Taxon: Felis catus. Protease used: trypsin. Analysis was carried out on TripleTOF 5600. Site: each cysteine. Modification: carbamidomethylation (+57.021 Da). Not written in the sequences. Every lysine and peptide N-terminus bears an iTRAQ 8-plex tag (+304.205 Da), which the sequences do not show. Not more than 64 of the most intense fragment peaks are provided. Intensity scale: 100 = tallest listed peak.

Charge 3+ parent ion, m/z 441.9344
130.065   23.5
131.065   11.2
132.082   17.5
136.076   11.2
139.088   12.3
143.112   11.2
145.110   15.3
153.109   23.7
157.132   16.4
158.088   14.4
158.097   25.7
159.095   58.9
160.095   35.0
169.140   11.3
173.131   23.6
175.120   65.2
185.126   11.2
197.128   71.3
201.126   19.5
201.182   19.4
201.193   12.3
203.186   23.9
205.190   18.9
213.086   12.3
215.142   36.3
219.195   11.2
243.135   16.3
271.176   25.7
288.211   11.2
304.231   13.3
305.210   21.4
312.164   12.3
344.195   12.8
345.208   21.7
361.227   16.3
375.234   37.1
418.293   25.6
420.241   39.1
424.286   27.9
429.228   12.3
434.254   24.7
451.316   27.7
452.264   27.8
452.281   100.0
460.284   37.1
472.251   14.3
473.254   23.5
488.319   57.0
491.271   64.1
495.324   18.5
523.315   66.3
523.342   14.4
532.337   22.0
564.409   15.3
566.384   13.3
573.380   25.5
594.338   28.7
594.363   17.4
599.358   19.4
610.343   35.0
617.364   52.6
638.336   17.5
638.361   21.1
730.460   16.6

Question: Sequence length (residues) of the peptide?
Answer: It has 9 residues.

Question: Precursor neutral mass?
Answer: Subtract 1.00728 from the m/z and multiply the result by 3: 1322.781 Da.

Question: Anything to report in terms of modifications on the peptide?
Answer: Nope.

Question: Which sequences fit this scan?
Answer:
1) FAALEISLR (0.99)

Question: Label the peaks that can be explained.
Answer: 175.12 [y1] | 271.18 [y2-NH3] | 375.23 [y3] | 424.29 [a1] | 452.28 [b1] | 488.32 [y4] | 495.32 [a2] | 523.32 [b2] | 594.36 [b3] | 599.36 [y5-H2O] | 617.36 [y5] | 730.46 [y6]

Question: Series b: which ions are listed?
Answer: b1, b2 and b3.

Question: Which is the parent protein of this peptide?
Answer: Rho GTPase activating protein 25 (ARHGAP25, A0ABI7XC87), residues 604 to 612.